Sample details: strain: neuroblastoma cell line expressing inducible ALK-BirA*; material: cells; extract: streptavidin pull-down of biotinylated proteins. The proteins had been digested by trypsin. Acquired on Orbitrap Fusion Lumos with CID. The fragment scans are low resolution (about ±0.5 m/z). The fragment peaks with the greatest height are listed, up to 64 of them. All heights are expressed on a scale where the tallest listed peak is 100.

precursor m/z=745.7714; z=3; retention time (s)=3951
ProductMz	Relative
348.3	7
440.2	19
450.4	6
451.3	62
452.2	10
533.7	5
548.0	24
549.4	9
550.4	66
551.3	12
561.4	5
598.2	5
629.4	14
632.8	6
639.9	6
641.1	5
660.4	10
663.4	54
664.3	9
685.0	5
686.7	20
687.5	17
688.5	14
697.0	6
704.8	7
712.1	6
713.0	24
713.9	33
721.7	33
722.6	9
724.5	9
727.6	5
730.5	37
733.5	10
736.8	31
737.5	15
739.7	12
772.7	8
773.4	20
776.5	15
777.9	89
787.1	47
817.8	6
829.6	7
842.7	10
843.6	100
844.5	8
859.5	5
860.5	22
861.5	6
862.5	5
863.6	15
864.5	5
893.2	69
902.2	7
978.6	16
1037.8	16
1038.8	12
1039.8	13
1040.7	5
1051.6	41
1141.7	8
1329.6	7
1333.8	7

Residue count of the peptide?
A total of 15 residues.

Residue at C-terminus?
Lysine, i.e. K.

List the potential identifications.
[TMTpro]-QGAVISPHYDSLLVK[TMTpro] - confident, 99%

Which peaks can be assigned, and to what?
{"y1+": 451.3, "y1+ M+1": 452.2, "b8++": 548.0, "y2+": 550.4, "y2+ M+1": 551.3, "b3+": 561.4, "b9++": 629.4, "y8++": 639.9, "b4+": 660.4, "y3+": 663.4, "y3+ M+1": 664.3, "b10++": 686.7, "b11++": 730.5, "precursor-H2O+++": 739.7, "b5+": 773.4, "y4+": 776.5, "b12-H2O++": 777.9, "b12++": 787.1, "b13++": 843.6, "b6+": 860.5, "b6+ M+1": 861.5, "y5+": 863.6, "b14++": 893.2, "y14++": 902.2, "y6+": 978.6, "y7+": 1141.7}

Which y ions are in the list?
y1, y2, y3, y4, y5, y6, y7, y8 and y14.

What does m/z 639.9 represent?
m/z 639.9 corresponds to y8++, i.e. the last 8 residues (HYDSLLVK), charge 2+.